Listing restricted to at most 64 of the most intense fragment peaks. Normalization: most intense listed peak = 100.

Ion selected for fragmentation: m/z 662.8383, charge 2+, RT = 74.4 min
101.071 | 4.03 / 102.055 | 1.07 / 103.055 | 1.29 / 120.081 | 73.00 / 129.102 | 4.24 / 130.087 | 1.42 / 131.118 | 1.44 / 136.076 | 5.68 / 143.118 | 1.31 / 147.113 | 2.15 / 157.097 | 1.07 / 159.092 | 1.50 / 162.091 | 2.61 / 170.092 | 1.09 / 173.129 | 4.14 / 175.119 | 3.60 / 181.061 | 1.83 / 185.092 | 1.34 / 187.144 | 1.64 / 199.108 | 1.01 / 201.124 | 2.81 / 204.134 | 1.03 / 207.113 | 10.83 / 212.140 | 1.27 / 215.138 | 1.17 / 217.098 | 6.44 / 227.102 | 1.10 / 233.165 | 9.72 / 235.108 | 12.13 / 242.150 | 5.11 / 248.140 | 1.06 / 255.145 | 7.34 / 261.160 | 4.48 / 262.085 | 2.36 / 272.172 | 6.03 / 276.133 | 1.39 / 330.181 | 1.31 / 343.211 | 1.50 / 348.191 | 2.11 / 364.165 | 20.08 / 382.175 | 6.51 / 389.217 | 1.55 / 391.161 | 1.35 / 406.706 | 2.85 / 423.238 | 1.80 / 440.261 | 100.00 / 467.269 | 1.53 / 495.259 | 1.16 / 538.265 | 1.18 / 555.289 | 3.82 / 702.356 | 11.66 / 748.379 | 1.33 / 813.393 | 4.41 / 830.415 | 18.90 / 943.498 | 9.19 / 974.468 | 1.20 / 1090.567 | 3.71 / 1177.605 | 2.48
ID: FSFLQFDPAPR
Certainty: 0.99
Also possible: none found
Mods: none; Elemental formula: C64H89N15O16; Explained intensity: 88%; Cleavages seen: 10 of 10; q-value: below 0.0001
Annotated peaks:
- y4, 440.261
- imm(F), 120.081
- b3-H2O, 364.165
- y7, 830.415
- b2, 235.108
- y6, 702.356
- a2, 207.113
- int FL-CO, 233.165
- y8, 943.498
- y2-NH3, 255.145
- b3, 382.175
- b2-H2O, 217.098
- y2, 272.172
- int LQ, 242.150
- int FL, 261.160
- y7-NH3, 813.393
- imm(Q), 101.071
- y5, 555.289
- y9, 1090.567
- y1, 175.119
- y7-H2O++, 406.706
- y10, 1177.605
- int SFL, 348.191
- y4-NH3, 423.238
- int FLQ, 389.217
- y3, 343.211
- int QF, 276.133
- int QFD, 391.161
- int SFL-H2O, 330.181
- y5-NH3, 538.265
- b4, 495.259
- int QF-CO, 248.140

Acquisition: The sample material stems from Drosophila melanogaster. Cleavage enzyme: trypsin. These are HCD spectra acquired on Q Exactive.